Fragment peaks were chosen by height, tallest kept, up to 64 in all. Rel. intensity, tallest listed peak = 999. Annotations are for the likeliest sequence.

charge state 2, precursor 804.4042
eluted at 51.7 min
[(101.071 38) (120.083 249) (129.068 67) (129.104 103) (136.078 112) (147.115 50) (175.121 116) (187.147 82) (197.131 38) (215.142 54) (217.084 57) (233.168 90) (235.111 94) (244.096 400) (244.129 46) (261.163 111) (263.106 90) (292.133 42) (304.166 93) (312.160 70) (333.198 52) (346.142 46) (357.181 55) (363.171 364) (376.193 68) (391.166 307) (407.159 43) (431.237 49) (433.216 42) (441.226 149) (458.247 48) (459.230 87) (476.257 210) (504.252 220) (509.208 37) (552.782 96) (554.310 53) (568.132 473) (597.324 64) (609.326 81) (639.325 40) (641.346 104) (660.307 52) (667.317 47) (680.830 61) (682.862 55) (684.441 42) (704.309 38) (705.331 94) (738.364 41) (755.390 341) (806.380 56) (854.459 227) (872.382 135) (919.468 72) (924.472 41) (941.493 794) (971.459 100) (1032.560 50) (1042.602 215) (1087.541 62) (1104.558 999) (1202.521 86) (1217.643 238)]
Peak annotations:
101.071	a2
120.083	imm F
129.068	b2
136.078	imm Y
175.121	y1
233.168	FL-CO internal
235.111	DF-CO internal
244.096	b3
261.163	FL internal
263.106	DF internal
304.166	y2
363.171	a4
376.193	DFL internal
391.166	b4
441.226	y3
476.257	a5
504.252	b5
552.782	y9²⁺
554.310	y4
609.326	y10²⁺
639.325	a6
641.346	y5
667.317	b6
682.862	y11²⁺
738.364	y6-NH3
755.390	y6
854.459	y7
924.472	y8-NH3
941.493	y8
1087.541	y9-NH3
1104.558	y9
1217.643	y10
Possible identities:
1. GADFLYSVNSLHER: high
Error: +12.4 ppm | Matched intensity: 70% | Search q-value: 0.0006 | Neutral mass: 1606.794 Da | Specificity: one end was not made by the enzyme | Order taken from the database: G1-A2

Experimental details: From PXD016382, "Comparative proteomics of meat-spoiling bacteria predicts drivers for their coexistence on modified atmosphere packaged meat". Recorded for this sample: material: bacterial cells; medium: meat simulation medium; time: exponential growth phase. enzyme=trypsin. Fragmentation: HCD; instrument: Q Exactive HF-X.